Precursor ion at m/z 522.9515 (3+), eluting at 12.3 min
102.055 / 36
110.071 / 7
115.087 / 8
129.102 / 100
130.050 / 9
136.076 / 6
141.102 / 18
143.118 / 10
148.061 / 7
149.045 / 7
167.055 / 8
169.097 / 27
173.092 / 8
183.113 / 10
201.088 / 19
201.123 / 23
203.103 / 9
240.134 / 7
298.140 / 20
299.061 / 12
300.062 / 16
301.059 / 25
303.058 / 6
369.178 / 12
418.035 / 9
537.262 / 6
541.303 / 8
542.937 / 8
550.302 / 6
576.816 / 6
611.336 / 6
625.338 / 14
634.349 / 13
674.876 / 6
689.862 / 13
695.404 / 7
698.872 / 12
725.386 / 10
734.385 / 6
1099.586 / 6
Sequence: [Gln->pyro-Glu]-QVKKEVKEEPAEAV
ID confidence: highly likely, 90%
Chemical formula: C69H115N17O24 | Precursor error: +1.6 ppm | Intensity explained: 18% | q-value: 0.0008
Fragment annotation:
102.055 / 36 [immonium E]
110.071 / 7 [?]
115.087 / 8 [?]
129.102 / 100 [?]
130.050 / 9 [?]
136.076 / 6 [?]
141.102 / 18 [?]
143.118 / 10 [?]
148.061 / 7 [?]
149.045 / 7 [?]
167.055 / 8 [?]
169.097 / 27 [?]
173.092 / 8 [?]
183.113 / 10 [a(2)]
201.088 / 19 [?]
201.123 / 23 [?]
203.103 / 9 [?]
240.134 / 7 [?]
298.140 / 20 [?]
299.061 / 12 [?]
300.062 / 16 [?]
301.059 / 25 [?]
303.058 / 6 [?]
369.178 / 12 [?]
418.035 / 9 [?]
537.262 / 6 [?]
541.303 / 8 [b(9)²⁺]
542.937 / 8 [?]
550.302 / 6 [?]
576.816 / 6 [?]
611.336 / 6 [?]
625.338 / 14 [b(11)²⁺]
634.349 / 13 [?]
674.876 / 6 [?]
689.862 / 13 [b(12)²⁺]
695.404 / 7 [b(6)]
698.872 / 12 [?]
725.386 / 10 [b(13)²⁺]
734.385 / 6 [?]
1099.586 / 6 [?]

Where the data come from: Sample source (organism): Siniperca chuatsi. Sample conditions: material: fermented fish (Chouguiyu); treatment: spontaneous fermentation; time: 8 days fermentation; extract: peptide extract (0.01 M HCl, ethanol deproteinised). Keep in mind that nobody digested this sample with a protease before measuring it. Instrument: Q Exactive HF (fragmentation by HCD).